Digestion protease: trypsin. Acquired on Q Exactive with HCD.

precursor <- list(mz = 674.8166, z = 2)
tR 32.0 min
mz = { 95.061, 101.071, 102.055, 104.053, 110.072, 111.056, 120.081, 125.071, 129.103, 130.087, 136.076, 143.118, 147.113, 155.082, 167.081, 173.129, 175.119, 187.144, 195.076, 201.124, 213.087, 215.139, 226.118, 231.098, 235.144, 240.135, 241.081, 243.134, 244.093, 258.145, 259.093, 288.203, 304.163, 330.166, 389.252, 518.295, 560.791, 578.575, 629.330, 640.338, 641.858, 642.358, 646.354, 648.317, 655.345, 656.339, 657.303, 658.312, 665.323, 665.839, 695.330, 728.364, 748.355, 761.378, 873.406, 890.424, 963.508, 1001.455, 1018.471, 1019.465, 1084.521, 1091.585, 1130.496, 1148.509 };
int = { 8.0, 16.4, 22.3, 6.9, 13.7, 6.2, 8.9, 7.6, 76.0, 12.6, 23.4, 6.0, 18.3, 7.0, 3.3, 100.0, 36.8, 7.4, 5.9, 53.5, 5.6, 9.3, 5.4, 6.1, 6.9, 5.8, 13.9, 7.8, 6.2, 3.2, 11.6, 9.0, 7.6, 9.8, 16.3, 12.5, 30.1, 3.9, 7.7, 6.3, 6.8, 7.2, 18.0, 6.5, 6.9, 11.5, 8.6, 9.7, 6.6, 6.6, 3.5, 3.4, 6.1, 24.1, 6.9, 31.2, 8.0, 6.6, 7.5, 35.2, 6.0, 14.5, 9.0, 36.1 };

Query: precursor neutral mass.
Neutral mass = 2 × (m/z − 1.00728) = 1347.619 Da.

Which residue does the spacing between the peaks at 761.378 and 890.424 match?
Measured gap 129.046 versus residue mass 129.043: a match to glutamine (Q) with deamidation.

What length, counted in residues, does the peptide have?
Length: 11 residues.

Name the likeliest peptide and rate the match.
SLEEQ(deam)DQETLR
Estimated confidence: 99%
Also possible: none found

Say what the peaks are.
173.129 a2, 201.124 b2, 175.119 y1, 1148.509 y9, 1019.465 y8, 890.424 y7, 761.378 y6, 102.055 imm. E, 646.354 y5, 101.071 imm. Q, 389.252 y3, 241.081 internal EE-H2O, 518.295 y4, 259.093 internal EE, 330.166 b3, 215.139 internal TL, 288.203 y2, 1130.496 y9-H2O, 243.134 internal LE, 629.330 y5-NH3, 187.144 internal TL-CO, 1001.455 y8-H2O, 244.093 internal DQ, 231.098 internal ET, 213.087 internal ET-H2O